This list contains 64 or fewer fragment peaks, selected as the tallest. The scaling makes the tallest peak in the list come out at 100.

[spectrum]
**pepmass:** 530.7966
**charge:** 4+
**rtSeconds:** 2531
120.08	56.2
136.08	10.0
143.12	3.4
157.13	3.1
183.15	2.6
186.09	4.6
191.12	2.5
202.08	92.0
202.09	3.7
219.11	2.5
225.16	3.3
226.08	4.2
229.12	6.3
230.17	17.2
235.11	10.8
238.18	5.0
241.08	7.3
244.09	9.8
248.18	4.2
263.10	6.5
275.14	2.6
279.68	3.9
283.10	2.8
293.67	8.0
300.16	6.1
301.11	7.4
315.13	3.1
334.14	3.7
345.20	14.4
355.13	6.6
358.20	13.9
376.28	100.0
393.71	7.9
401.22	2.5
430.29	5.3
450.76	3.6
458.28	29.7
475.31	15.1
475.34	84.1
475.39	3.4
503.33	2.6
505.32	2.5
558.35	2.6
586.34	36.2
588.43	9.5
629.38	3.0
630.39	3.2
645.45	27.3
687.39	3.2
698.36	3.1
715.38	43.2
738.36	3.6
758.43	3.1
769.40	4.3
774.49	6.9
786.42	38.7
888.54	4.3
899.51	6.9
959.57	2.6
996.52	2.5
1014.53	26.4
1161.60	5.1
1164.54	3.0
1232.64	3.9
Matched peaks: 376.28 y1+, 475.34 y2+, 238.18 y2++, 588.43 y3+, 645.45 y4+, 774.49 y5+, 888.54 y6+, 959.57 y7+, 345.20 b1+, 458.28 b2+, 586.34 b3+, 715.38 b4+, 786.42 b5+, 899.51 b6+, 1014.53 b7+, 1161.60 b8+, 1232.64 b9+, 698.36 b4-NH3+, 769.40 b5-NH3+, 996.52 b7-H2O+, 430.29 a2+, 558.35 a3+, 687.39 a4+, 758.43 a5+, 186.09 internal AN, 191.12 internal FA-CO, 219.11 internal FA, 226.08 internal NE-H2O, 229.12 internal LD, 235.11 internal DF-CO, 244.09 internal NE, 263.10 internal DF, 283.10 internal NEG-H2O, 300.16 internal ALD, 301.11 internal NEG, 315.13 internal ANE, 334.14 internal DFA, 120.08 F immonium, 230.17 whole tag
Sequences that fit:
#1 (tmt)-DLQEALDFANEGLVK(tmt) - 99%
PTMs: a TMT 6/10/11-plex tag on the N-terminus and a TMT 6/10/11-plex tag on K15; Elemental formula: C89[13C]8H156N20[15N]2O30; Calculated monoisotopic mass: 2119.1567 Da; Cleavages seen: 14 of 14; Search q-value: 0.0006; Measured neutral mass: 2119.157 Da; Order not shown by the fragments: none

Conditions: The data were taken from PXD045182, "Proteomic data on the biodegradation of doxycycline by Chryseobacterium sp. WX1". The sample was prepared from Chryseobacterium sp. P567. Conditions of this sample: strain: WX1; material: cells; time: 24 h; medium: doxycycline degradation medium. Cleavage enzyme: trypsin. The peptide ions were fragmented by HCD; the mass spectrometer was Orbitrap Exploris 480.